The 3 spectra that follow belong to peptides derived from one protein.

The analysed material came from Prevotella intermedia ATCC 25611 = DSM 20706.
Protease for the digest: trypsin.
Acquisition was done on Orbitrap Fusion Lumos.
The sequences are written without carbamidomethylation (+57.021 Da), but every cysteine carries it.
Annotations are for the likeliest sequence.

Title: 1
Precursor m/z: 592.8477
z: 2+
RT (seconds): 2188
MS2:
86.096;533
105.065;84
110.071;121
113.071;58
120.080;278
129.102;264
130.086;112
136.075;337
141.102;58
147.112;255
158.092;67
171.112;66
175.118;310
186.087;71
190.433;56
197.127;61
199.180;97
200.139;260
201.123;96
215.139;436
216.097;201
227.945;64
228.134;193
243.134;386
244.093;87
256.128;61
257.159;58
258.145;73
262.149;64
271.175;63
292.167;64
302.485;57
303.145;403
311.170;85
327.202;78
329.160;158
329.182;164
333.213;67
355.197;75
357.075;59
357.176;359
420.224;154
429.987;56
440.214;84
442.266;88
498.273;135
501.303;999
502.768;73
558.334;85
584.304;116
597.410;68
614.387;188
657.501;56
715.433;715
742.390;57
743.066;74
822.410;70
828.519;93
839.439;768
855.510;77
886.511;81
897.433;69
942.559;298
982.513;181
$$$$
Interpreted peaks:
- 147.112: y1 +K
- 333.213: y3 +SV
- 501.303: y5 +PA
- 614.387: y6 +I
- 715.433: y7 +T
- 828.519: y8 +I
- 942.559: y9 +N
- 243.134: b2 +LE
- 357.176: b3 +N
- 129.102: y1-H2O
- 130.086: y1-NH3
- 215.139: a2
- 329.182: a3
- 200.139: internal NI-CO
- 216.097: internal EN-CO
- 228.134: internal NI
- 244.093: internal EN
- 256.128: internal PAS
- 258.145: internal ASV
- 355.197: internal PASV
- 442.266: internal NITI
- 86.096: imm. L/I
Matches:
  LENITIPASVK - 0.99

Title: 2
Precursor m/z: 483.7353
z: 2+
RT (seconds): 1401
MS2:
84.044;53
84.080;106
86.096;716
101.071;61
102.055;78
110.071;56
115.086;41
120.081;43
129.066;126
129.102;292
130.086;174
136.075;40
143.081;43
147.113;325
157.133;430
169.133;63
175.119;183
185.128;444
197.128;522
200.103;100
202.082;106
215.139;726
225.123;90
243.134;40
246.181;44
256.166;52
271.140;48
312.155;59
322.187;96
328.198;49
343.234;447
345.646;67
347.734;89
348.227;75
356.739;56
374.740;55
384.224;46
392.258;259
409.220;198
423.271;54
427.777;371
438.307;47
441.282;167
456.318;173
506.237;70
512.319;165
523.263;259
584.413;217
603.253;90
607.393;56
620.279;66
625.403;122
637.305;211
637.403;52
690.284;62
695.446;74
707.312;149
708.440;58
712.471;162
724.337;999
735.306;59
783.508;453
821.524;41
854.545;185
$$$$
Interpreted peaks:
- 175.119: y1 +R
- 322.187: y2 +F
- 409.220: y3 +S
- 523.263: y4 +N
- 637.305: y5 +N
- 724.337: y6 +S
- 243.134: b2 +EI
- 506.237: y4-NH3
- 620.279: y5-NH3
- 707.312: y6-NH3
- 225.123: b2-H2O
- 312.155: b3-H2O
- 102.055: a1
- 215.139: a2
- 84.044: imm. E-H2O
- 86.096: imm. L/I
- 120.081: imm. F
Matches:
  EISNNSFR - 0.99
Probable co-eluting peptide: LAAQKLPVK, charge 2, m/z 484.32; its peaks: y1 147.113, b2 185.128, y2 246.181, b3 256.166, y3 343.234, b4 384.224, y4 456.318, b5 512.319, y5 584.413, b6 625.403, y6 712.471, y7 783.508, b8 821.524, y8 854.545

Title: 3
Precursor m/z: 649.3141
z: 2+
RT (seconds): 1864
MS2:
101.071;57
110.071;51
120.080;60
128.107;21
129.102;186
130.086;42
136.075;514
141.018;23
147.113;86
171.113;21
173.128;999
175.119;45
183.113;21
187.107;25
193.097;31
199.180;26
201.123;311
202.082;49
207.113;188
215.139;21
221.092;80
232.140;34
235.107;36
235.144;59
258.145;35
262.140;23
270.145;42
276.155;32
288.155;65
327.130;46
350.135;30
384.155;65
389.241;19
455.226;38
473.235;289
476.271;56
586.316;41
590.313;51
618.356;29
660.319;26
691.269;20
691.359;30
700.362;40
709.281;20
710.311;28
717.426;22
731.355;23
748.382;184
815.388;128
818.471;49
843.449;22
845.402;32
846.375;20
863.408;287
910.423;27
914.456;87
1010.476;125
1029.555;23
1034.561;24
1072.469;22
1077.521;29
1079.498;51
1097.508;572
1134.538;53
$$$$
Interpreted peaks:
- 147.113: y1 +K
- 276.155: y2 +E
- 389.241: y3 +L
- 476.271: y4 +S
- 590.313: y5 +N
- 691.359: y6 +T
- 748.382: y7 +G
- 863.408: y8 +D
- 1010.476: y9 +F
- 1097.508: y10 +S
- 201.123: b2 +TV
- 288.155: b3 +S
- 129.102: y1-H2O
- 130.086: y1-NH3
- 258.145: y2-H2O
- 731.355: y7-NH3
- 845.402: y8-H2O
- 846.375: y8-NH3
- 1079.498: y10-H2O
- 183.113: b2-H2O
- 270.145: b3-H2O
- 173.128: a2
- 187.107: internal VS
- 202.082: internal NS
- 207.113: internal SF-CO
- 235.107: internal SF
- 350.135: internal SFD
- 120.080: imm. F
Matches:
  TVSFDGTNSLEK - 0.99

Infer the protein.
Cell surface protein (CUC04_01265, A0A2G9IEI3).

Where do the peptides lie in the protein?
EISNNSFR (110-117), LENITIPASVK (441-451), TVSFDGTNSLEK (491-502).

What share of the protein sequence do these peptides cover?
Coverage by residue: 31 of 1117 (3%).